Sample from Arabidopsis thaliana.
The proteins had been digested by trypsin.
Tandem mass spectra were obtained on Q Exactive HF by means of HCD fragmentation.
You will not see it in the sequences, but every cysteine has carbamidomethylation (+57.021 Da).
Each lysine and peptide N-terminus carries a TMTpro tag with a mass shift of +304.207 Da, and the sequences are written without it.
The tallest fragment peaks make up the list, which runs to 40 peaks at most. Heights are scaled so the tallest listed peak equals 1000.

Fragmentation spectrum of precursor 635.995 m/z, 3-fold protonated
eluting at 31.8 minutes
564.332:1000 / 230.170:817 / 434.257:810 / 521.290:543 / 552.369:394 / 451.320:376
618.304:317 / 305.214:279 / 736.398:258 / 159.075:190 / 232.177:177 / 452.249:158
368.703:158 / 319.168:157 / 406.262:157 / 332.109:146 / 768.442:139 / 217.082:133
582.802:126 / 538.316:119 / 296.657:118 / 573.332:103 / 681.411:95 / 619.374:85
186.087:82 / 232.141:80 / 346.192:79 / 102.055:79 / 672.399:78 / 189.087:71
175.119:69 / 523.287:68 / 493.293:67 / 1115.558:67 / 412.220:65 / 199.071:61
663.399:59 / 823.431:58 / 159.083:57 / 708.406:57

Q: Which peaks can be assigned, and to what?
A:
552.369	y2+
451.320	y1+
305.214	whole tag
736.398	b4+
452.249	b1+
332.109	internal SED
768.442	y4+
573.332	b3-CH4SO+
681.411	y3+
102.055	imm E
672.399	b4-CH4SO+
523.287	b2+
663.399	y3-H2O+
823.431	b5+
708.406	a4+

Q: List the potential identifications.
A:
1. M[Oxidation]ANVSEDASETK	confident

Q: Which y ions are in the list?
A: y1, y2, y3 and y4.

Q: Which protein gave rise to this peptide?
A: UTP--glucose-1-phosphate uridylyltransferase 1 (UGP1, P57751), residues 64 to 75 (other genes whose proteins hold it: 1).